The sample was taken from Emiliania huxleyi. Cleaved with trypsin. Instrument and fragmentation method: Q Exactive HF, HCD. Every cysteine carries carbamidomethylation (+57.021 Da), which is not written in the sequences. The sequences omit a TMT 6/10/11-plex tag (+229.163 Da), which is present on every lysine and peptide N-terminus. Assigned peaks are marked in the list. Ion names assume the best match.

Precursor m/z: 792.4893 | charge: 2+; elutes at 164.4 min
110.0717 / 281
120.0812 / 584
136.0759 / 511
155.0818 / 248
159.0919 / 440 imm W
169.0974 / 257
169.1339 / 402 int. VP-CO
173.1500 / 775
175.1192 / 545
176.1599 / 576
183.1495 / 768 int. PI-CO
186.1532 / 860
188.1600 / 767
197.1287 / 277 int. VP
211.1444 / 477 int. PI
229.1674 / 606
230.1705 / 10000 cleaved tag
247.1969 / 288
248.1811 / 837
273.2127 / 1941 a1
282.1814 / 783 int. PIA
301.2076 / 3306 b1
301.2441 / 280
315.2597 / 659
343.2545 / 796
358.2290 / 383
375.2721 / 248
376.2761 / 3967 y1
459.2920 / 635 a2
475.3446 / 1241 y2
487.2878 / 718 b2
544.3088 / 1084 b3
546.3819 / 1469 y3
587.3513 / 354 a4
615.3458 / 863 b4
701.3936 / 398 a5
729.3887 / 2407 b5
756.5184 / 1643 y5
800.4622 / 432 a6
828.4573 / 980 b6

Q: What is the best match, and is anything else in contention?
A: AWGANVPIAVK
ID confidence: 99%

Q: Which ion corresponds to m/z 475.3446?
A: Ion: y2. m/z: 475.3446. Corresponds to the last 2 residues (VK), charge 1+.